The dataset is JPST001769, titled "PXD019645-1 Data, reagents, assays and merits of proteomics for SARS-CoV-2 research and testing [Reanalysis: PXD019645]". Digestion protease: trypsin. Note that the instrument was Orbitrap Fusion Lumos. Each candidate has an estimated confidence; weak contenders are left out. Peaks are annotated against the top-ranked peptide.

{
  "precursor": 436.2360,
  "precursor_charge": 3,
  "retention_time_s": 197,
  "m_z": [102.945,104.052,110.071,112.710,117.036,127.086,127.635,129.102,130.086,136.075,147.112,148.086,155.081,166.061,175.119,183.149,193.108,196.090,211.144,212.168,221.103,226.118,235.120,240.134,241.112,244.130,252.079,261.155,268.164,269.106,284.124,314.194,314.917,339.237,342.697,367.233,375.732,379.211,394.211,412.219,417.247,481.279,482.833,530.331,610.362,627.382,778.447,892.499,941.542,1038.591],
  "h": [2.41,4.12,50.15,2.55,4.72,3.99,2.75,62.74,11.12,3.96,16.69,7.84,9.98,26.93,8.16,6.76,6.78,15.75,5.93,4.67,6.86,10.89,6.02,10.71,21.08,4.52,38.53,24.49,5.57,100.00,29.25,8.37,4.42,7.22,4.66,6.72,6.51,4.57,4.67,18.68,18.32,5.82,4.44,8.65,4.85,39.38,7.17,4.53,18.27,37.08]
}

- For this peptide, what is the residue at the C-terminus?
  It is lysine (K).

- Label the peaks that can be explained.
  y1 +K = 147.11; y2 +N = 261.16; y4 +GV = 417.25; y5 +L = 530.33; y6 +P = 627.38; y6++ = 314.19; y9 +GEK = 941.54; y10 +P = 1038.59; b2 +MH = 269.11; y1-H2O = 129.10; y1-NH3 = 130.09; y2-NH3 = 244.13; y6-NH3 = 610.36; a2 = 241.11; internal PG-CO = 127.09; internal PG = 155.08; internal PL-CO = 183.15; internal PL = 211.14; internal HP = 235.12; internal PLG = 268.16; internal PGE = 284.12; internal KPL = 339.24; internal PLGV = 367.23; internal PGEK = 412.22; internal PLGVN = 481.28; imm M = 104.05; imm H = 110.07

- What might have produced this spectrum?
  MHPGEKPLGVNK
Confidence in the match: 0.99

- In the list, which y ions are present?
  y1, y2, y4, y5, y6, y9 and y10.